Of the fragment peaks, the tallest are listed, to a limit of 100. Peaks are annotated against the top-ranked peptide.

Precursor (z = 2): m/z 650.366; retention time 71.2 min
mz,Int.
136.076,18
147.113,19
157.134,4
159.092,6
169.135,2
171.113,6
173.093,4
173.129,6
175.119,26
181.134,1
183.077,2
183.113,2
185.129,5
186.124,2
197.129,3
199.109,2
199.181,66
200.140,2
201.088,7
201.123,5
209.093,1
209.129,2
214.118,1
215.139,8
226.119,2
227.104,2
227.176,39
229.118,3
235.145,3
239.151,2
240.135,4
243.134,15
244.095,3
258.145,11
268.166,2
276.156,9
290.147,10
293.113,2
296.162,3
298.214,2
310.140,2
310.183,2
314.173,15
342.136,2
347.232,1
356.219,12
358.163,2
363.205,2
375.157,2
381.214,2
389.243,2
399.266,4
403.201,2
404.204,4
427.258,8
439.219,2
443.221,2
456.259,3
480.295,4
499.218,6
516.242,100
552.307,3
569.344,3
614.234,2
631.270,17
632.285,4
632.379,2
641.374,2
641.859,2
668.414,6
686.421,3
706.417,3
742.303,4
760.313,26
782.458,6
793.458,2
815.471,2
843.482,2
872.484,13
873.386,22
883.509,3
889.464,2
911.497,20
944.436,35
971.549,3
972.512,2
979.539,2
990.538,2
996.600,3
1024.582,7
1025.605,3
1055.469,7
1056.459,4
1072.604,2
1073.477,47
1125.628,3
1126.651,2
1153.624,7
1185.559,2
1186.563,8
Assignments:
y1: 147.113
y2-H2O: 258.145
y2: 276.156
y3: 389.243
b8²⁺: 456.259
b4-H2O: 480.295
b5-NH3: 552.307
b5: 569.344
precursor-H2O²⁺: 641.374
precursor-NH3²⁺: 641.859
b6: 668.414
b7: 782.458
a8: 883.509
y8: 889.464
b8: 911.497
b9: 1024.582
a10: 1125.628
b10: 1153.624
Peptide call: [Acetyl]-RLVSAVNEIEK (30%) / another sequence or form (70%)
Observed mass: 1298.717 Da

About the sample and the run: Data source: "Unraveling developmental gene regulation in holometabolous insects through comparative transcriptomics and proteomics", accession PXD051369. The sample is from Bombyx mori. Recorded for this sample: material: whole animal; time: pupa, day 3 post-pupation; stage: pupa. The digestion used trypsin. Instrument = Orbitrap Exploris 480; fragmentation = HCD.